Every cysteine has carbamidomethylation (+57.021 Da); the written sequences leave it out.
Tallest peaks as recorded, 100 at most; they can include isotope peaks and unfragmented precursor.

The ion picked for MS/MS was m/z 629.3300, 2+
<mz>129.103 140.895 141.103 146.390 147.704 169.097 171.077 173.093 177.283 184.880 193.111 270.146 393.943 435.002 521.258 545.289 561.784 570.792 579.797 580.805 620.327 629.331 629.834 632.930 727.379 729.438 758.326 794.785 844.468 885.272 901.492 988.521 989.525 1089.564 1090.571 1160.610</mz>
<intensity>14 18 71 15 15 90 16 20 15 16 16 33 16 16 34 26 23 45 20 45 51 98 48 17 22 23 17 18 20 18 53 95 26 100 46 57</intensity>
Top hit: PATSGDNNRKVV, 0.99
Mods: none
Formula: C51H88N18O19
Intensity explained: 79%
Bond coverage: 8 of 11
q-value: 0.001
Order not fixed by the main ion series: N7-K10
Peak identities: y10 1089.564, parent++ 629.331, y9 988.521, b2 169.097, a2 141.103, y11 1160.610, y8 901.492, parent-H2O++ 620.327, parent++ isotope 629.834, y10 isotope 1090.571, b11++ 570.792, y11++ 580.805, b10++ 521.258, b3 270.146, y10++ 545.289, y9 isotope 989.525, b11-H2O++ 561.784, y6 729.438, y7 844.468, AT internal 173.093

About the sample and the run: The proteins were cleaved with Asp-N. The fragmentation method was HCD, and the measurements were made on Orbitrap Exploris 480.